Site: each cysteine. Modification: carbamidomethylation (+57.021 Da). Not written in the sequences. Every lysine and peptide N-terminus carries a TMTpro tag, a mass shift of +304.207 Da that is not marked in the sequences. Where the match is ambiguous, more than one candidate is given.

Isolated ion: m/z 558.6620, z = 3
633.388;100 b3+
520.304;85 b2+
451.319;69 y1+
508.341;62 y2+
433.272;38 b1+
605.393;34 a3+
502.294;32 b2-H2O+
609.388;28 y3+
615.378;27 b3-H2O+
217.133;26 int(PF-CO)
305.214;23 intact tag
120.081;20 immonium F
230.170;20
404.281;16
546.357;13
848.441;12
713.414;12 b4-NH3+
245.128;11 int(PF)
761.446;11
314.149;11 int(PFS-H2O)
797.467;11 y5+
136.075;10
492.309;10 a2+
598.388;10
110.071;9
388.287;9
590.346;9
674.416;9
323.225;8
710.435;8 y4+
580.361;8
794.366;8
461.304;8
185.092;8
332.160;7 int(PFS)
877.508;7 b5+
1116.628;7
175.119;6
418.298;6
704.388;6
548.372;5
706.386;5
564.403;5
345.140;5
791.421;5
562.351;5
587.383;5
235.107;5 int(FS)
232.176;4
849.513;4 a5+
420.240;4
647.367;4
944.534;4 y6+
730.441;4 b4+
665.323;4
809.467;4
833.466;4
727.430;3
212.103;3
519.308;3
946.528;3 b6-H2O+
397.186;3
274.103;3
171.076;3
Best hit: QSLPFSTTGK
Reliability: secure, 99%
Modified residues: only the fixed ones
Calculated mass: 1672.9645 Da
Error: -0.2 ppm
Intensity explained: 70%
Backbone bonds with an ion: 9 of 9
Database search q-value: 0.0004
Stretches of unproven order: none

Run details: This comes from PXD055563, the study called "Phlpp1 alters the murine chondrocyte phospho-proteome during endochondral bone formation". The sample was obtained from Mus musculus. Peptides were produced with trypsin as the protease. The data come from Orbitrap Fusion Lumos.